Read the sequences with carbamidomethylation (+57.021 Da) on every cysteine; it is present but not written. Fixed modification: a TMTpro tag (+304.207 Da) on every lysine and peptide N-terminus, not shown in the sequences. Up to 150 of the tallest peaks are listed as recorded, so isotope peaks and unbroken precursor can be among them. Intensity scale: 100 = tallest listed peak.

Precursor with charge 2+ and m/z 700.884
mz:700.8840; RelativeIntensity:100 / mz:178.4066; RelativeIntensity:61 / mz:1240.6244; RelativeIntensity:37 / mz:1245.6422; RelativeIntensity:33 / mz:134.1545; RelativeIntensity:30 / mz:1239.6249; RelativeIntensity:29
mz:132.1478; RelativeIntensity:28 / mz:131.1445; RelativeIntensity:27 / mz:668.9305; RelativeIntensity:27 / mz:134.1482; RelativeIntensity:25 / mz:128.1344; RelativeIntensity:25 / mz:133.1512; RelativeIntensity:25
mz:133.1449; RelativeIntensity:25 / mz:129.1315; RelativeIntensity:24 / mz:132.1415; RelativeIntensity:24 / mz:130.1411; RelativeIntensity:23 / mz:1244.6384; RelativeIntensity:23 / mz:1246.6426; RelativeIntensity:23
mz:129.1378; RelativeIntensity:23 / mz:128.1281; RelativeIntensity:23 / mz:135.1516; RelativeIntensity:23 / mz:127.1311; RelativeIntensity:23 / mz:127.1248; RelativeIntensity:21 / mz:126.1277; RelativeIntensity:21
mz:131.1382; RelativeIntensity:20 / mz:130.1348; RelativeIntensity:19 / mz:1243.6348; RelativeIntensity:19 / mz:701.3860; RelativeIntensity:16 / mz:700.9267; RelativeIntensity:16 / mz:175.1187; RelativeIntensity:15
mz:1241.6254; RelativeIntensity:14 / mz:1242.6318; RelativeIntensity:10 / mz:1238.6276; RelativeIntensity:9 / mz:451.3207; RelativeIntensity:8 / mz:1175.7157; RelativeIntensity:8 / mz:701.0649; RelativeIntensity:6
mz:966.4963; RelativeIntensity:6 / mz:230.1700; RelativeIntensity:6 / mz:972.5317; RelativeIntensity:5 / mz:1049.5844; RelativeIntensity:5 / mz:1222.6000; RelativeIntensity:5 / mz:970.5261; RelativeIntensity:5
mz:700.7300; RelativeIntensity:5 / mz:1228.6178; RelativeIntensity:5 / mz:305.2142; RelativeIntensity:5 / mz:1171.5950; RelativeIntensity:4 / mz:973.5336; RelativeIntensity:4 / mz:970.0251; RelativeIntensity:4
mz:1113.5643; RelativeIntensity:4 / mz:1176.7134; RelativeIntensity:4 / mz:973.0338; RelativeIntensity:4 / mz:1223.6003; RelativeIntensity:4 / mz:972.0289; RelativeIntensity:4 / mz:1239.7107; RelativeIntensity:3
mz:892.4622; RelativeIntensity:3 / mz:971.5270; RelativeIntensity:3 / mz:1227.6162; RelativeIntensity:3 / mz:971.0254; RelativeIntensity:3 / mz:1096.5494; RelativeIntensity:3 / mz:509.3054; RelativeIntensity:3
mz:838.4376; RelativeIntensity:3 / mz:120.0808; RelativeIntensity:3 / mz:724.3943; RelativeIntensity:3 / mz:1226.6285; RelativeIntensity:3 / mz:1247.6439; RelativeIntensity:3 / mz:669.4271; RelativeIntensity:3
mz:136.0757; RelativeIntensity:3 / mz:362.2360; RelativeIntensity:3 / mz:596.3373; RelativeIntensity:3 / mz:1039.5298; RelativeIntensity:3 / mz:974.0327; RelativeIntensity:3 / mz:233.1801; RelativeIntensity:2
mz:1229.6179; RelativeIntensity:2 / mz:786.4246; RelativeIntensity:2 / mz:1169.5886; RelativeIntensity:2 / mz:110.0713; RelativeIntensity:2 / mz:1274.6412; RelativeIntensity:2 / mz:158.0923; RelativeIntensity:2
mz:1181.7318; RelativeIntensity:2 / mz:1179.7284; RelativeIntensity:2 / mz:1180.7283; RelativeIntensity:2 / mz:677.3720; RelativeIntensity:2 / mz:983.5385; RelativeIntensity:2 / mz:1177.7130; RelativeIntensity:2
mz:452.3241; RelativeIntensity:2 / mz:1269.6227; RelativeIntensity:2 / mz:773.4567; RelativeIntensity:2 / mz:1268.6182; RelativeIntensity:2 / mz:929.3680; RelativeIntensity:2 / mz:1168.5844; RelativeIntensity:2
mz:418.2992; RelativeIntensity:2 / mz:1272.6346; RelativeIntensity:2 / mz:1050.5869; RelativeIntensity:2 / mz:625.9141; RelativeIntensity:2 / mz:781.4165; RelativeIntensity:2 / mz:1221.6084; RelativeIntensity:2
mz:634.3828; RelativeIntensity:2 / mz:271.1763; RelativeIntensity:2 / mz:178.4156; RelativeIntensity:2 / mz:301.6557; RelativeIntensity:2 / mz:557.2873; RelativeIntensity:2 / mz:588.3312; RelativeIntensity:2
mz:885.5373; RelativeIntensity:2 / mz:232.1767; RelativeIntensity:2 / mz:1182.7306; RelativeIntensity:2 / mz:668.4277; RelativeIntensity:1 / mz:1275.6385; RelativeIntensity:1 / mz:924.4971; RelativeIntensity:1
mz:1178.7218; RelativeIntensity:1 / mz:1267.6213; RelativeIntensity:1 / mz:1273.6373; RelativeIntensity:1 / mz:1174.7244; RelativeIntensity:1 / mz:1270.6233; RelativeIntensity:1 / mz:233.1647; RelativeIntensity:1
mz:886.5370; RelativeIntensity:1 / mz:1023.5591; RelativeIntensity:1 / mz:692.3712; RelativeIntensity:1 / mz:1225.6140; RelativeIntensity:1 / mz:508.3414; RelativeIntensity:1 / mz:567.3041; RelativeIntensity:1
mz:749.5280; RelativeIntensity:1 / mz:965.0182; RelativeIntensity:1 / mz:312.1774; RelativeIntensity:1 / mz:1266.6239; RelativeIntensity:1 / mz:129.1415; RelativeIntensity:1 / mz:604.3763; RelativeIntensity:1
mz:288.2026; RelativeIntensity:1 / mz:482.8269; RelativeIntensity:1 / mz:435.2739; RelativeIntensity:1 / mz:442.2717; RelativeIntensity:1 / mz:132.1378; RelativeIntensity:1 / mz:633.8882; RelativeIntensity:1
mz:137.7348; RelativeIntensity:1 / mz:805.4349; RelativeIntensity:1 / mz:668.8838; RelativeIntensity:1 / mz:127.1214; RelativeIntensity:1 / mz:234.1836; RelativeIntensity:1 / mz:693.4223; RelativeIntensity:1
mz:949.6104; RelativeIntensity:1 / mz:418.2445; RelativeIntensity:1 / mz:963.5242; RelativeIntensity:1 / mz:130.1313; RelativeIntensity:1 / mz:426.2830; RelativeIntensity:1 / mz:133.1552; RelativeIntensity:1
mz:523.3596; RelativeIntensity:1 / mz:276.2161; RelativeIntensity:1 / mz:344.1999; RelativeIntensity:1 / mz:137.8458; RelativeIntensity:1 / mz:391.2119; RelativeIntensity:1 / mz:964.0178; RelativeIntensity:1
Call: GFSQGGQFLR
Estimated probability: 0.99
Modifications: only the fixed ones | Theoretical neutral mass: 1399.7533 Da | Share of listed intensity explained: 55% | Bond coverage: 9 of 9 | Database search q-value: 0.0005 | From protein: Palmitoyl-protein thioesterase 1 (PPT1, P50897) | Position in protein: 113-122 | Peptide ends: one end was not made by the enzyme | Residues whose order the peaks leave open: none
Explained peaks:
- y1, 175.1187
- y2, 288.2026
- y3, 435.2739
- y6, 677.3720
- y7, 805.4349
- y8, 892.4622
- y9, 1039.5298
- b1, 362.2360
- b2, 509.3054
- b3, 596.3373
- b4, 724.3943
- b5, 781.4165
- b6, 838.4376
- b7, 966.4963
- b8, 1113.5643
- y1-NH3, 158.0923
- y2-NH3, 271.1763
- y3-NH3, 418.2445
- precursor-NH3^2, 692.3712
- precursor^2, 700.8840
- imm(F), 120.0808
- whole tag, 305.2142
- reporter, 126.1277
- reporter, 127.1214
- reporter, 127.1248
- reporter, 127.1311
- reporter, 128.1281
- reporter, 128.1344
- reporter, 129.1315
- reporter, 129.1378
- reporter, 129.1415
- reporter, 130.1313
- reporter, 130.1348
- reporter, 130.1411
- reporter, 131.1382
- reporter, 131.1445
- reporter, 132.1378
- reporter, 132.1415
- reporter, 132.1478
- reporter, 133.1449
- reporter, 133.1512
- reporter, 133.1552
- reporter, 134.1482
- reporter, 134.1545
- reporter, 135.1516
- precursor^2 13C, 701.3860

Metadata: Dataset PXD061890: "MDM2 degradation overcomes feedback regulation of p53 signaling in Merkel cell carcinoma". Source species: Homo sapiens. Digestion was done with trypsin. Which instrument and fragmentation? Orbitrap Fusion Lumos and HCD.